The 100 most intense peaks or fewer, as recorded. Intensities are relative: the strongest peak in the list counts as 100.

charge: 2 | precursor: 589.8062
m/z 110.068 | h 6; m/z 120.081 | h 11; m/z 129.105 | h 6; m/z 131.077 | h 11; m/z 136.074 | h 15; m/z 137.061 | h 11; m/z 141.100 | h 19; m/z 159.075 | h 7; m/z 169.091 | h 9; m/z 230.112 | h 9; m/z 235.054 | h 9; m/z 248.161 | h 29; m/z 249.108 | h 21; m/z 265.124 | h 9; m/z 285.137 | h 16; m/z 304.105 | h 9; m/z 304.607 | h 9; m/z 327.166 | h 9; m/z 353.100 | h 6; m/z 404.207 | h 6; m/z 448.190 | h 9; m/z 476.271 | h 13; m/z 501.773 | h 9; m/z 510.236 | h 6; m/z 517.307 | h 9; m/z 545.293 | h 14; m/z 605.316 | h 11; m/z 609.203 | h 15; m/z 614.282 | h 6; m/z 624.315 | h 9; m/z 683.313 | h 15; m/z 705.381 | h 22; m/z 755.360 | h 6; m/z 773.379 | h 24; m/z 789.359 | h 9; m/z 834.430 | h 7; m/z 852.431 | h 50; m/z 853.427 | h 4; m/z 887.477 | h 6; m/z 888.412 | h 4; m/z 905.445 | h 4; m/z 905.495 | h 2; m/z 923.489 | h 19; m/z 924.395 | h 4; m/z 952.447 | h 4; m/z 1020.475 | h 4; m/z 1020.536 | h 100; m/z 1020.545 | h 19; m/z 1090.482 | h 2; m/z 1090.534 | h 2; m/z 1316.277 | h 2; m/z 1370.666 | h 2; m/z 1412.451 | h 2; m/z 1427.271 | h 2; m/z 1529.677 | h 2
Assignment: SAPAFTQLDTK (99%)
Theoretical neutral mass: 1177.5979 Da; Precursor mass error: -0.0 ppm; Intensity explained: 36%; Cleavages seen: 6 of 10; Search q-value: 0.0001; Observed mass: 1177.598 Da; Order not fixed by the main ion series: S1-A2, T6-Q7, L8-D9, T10-K11
Marked peaks:
y2: 248.161
y4: 476.271
y6: 705.381
y8: 923.489
y9: 1020.536
b2: 159.075
b4: 327.166
y7-H2O: 834.430
y9-H2O(2+): 501.773
int(TQ): 230.112
imm(F): 120.081

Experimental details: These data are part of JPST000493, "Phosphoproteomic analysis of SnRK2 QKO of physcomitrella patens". The study looks for phosphoproteins that act downstream of SnRK2 protein kinases in abscisic acid (ABA) signalling in the moss Physcomitrella patens. Phosphoproteomes of a SnRK2 quadruple knockout mutant were measured by label-free LC-MS/MS, presumably alongside wild type. Sample conditions: organism: Physcomitrella patens. Proteins were digested with trypsin. The instrument was TripleTOF 5600.